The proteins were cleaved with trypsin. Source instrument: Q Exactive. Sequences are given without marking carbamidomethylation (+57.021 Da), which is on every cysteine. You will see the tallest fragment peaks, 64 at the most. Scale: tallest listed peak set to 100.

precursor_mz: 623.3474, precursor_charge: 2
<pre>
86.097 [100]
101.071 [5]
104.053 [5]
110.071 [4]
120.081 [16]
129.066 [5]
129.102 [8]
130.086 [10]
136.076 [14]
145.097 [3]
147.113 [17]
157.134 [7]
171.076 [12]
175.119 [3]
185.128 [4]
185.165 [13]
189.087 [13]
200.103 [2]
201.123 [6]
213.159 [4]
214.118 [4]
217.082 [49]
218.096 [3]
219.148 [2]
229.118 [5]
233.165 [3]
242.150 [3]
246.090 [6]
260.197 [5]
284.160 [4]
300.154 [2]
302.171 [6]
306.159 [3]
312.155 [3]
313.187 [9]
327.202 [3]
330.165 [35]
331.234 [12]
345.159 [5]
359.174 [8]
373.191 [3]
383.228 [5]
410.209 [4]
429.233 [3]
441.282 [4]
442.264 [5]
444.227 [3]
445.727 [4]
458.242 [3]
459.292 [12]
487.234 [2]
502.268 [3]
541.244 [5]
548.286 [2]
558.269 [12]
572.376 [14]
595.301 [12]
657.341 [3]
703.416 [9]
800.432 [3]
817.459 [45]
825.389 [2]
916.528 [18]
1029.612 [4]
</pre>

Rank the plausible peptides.
TDLVNMIQAIK - 99%

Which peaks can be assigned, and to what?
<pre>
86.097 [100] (imm L/I)
101.071 [5] (imm Q)
104.053 [5] (imm M)
110.071 [4] (unassigned)
120.081 [16] (unassigned)
129.066 [5] (unassigned)
129.102 [8] (y1-18)
130.086 [10] (y1-17)
136.076 [14] (unassigned)
145.097 [3] (unassigned)
147.113 [17] (y1)
157.134 [7] (int. AI-28)
171.076 [12] (unassigned)
175.119 [3] (unassigned)
185.128 [4] (int. AI)
185.165 [13] (int. LV-28)
189.087 [13] (a2)
200.103 [2] (int. QA)
201.123 [6] (int. DL-28)
213.159 [4] (int. LV)
214.118 [4] (int. VN)
217.082 [49] (b2)
218.096 [3] (int. NM-28)
219.148 [2] (unassigned)
229.118 [5] (int. DL)
233.165 [3] (unassigned)
242.150 [3] (int. IQ)
246.090 [6] (int. NM)
260.197 [5] (y2)
284.160 [4] (unassigned)
300.154 [2] (unassigned)
302.171 [6] (a3)
306.159 [3] (unassigned)
312.155 [3] (b3-18)
313.187 [9] (int. IQA)
327.202 [3] (int. LVN)
330.165 [35] (b3)
331.234 [12] (y3)
345.159 [5] (int. VNM)
359.174 [8] (int. NMI)
373.191 [3] (int. MIQ)
383.228 [5] (unassigned)
410.209 [4] (unassigned)
429.233 [3] (b4)
441.282 [4] (y4-18)
442.264 [5] (y4-17)
444.227 [3] (int. MIQA)
445.727 [4] (unassigned)
458.242 [3] (int. LVNM)
459.292 [12] (y4)
487.234 [2] (int. NMIQ)
502.268 [3] (unassigned)
541.244 [5] (unassigned)
548.286 [2] (unassigned)
558.269 [12] (unassigned)
572.376 [14] (y5)
595.301 [12] (unassigned)
657.341 [3] (unassigned)
703.416 [9] (y6)
800.432 [3] (y7-17)
817.459 [45] (y7)
825.389 [2] (unassigned)
916.528 [18] (y8)
1029.612 [4] (y9)
</pre>

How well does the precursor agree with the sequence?
The m/z calculates to 623.3472, so the error is +0.3 ppm.

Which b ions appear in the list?
b2, b3 and b4.

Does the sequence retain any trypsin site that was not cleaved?
None present.